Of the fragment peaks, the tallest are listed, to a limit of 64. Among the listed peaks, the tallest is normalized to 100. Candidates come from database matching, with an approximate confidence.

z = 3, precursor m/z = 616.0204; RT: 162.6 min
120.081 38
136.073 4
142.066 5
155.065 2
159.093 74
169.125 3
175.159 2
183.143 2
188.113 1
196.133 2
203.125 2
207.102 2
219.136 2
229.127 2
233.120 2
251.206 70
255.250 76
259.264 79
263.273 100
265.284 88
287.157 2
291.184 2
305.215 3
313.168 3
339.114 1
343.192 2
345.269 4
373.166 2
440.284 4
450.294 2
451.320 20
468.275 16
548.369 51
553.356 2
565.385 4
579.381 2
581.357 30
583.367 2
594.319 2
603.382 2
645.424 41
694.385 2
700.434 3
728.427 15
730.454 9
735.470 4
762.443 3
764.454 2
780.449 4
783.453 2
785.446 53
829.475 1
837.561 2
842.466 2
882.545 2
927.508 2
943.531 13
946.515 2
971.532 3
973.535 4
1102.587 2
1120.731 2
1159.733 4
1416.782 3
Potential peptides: {"[TMTpro]-YLFGWMVPPK[TMTpro]": "99%"}
Chemical formula: C79[13C]14H138N14[15N]4O18S
Theoretical neutral mass: 1845.0508 Da
Mass error: -6.2 ppm
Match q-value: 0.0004
Source protein: Delta(24)-sterol reductase (Dhcr24, A0A8C2N0T1)
Residues: 353-362
Taxon: Cricetulus griseus
Measured neutral mass: 1845.039 Da
Order taken from the database: M6-V7
Identified fragments:
mz,ion
120.081,Imm-F
136.073,Imm-Y
159.093,Imm-W
305.215,tag ion
440.284,a1
451.320,y1
468.275,b1
548.369,y2
553.356,a2
581.357,b2
645.424,y3
700.434,a3
728.427,b3
785.446,b4
943.531,a5
971.532,b5

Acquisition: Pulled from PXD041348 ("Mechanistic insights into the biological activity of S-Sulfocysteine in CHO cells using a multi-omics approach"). Sample species: Cricetulus griseus. Recorded for this sample: run type: fraction series; strain: CHO-K1 GS; material: cells; extract: tryptic peptides, high pH reversed-phase fraction; fraction: fraction 4. The peptides come from proteins digested with trypsin. Data acquired on timsTOF Pro.